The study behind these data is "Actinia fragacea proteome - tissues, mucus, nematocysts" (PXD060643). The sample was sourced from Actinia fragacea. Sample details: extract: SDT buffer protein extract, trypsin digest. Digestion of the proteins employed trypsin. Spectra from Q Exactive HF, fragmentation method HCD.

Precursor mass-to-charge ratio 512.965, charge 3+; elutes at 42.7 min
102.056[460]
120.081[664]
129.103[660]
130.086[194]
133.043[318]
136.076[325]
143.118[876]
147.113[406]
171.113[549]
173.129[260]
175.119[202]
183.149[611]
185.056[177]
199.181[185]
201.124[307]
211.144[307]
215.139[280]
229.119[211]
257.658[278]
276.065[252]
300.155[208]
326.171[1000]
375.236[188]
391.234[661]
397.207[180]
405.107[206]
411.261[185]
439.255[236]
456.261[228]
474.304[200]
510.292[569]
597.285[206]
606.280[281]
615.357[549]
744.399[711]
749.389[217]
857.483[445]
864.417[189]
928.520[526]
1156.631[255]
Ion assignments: {"147.113": "y1 +K", "257.658": "y4++ +PNR", "615.357": "y5 +T", "744.399": "y6 +E", "857.483": "y7 +I", "928.520": "y8 +A", "510.292": "b5", "129.103": "y1-H2O", "130.086": "y1-NH3", "326.171": "int PLD", "397.207": "int APLD", "102.056": "imm. E"}
Best candidate: IAPLDVAIETPNRK (near certain, 99%)
Elemental formula: C68H117N19O21
Monoisotopic mass: 1535.8671 Da
Explained intensity: 40%
Bond coverage: 7 of 13
From protein: Filamin-A-like (LOC116305872, A0A6P8IWE9)
Position in protein: 1259-1272
Precursor neutral mass: 1535.873 Da
Order not fixed by the main ion series: I1-D5, P11-R13